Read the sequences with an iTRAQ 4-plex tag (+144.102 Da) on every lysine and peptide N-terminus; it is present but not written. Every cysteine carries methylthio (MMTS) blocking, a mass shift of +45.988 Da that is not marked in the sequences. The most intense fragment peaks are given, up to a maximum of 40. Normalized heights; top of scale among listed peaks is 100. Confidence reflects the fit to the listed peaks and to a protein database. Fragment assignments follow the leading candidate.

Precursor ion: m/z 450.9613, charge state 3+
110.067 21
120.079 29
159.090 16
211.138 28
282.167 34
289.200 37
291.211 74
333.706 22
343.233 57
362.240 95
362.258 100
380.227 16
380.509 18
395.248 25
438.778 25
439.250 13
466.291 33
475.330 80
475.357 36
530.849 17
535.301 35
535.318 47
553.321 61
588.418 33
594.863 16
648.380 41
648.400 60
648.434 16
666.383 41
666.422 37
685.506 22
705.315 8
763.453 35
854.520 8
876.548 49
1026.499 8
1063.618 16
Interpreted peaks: b1 = 282.167 | y1 = 291.211 | b5++ = 333.706 | y2 = 362.258 | b2 = 395.248 | b7++ = 438.778 | b3 = 466.291 | y3 = 475.330 | b4-H2O = 535.318 | b4 = 553.321 | y4 = 588.418 | b5-H2O = 648.400 | b6 = 763.453 | b7 = 876.548
Hits: {"HLASLPLLAK": "99%"}
Molecular formula: C58[13C]6H111N15[15N]2O14
Theoretical neutral mass: 1349.8638 Da
Precursor mass error: -1.3 ppm
Share of listed intensity explained: 52%
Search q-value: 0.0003
Measured neutral mass: 1349.862 Da
Order not shown by the fragments: none

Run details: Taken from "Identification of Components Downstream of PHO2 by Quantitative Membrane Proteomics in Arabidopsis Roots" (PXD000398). Origin (species): Arabidopsis thaliana. The study searched for proteins downstream of the ubiquitin-conjugating enzyme PHO2 in Arabidopsis roots. It used iTRAQ-labelled quantitative membrane proteomics, comparing wild type and the pho2 mutant under two phosphate growth conditions, with SCX-fractionated replicate sets. Sample details: material: root; fraction: SCX fraction 48. Digestion of the proteins employed trypsin. Spectra were acquired on TripleTOF 5600.